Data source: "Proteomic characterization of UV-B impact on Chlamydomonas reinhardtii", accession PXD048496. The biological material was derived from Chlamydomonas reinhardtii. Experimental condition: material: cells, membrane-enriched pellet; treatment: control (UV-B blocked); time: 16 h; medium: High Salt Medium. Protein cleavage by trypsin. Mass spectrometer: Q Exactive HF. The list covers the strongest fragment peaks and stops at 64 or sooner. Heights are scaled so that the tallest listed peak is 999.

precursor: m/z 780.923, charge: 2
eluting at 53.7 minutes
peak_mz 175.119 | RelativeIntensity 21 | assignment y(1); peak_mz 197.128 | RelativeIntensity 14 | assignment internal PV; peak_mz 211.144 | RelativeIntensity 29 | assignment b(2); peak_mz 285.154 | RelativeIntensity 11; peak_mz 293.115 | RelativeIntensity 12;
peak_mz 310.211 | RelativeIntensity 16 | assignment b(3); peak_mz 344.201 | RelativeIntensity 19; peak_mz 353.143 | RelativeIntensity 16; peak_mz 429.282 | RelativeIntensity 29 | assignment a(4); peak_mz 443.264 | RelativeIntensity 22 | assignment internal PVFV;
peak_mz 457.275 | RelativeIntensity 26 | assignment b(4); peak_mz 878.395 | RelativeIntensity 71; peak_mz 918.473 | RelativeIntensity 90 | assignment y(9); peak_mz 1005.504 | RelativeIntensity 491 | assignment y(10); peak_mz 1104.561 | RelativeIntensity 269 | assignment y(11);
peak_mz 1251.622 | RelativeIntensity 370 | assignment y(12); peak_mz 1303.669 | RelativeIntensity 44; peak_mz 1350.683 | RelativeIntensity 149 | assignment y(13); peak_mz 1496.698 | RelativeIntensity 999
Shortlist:
* LPVFVSGTIVDNSGR [90%]
Modified residues: none
Chemical formula: C69H113N19O22
Theoretical neutral mass: 1559.8308 Da
Intensity explained: 57%
From protein: methionine synthase (CHLRE_06g250902v5, A0A2K3DLZ7)
Organism: Chlamydomonas reinhardtii
Neutral mass: 1559.831 Da
Order taken from the database: L1-P2, G7-G14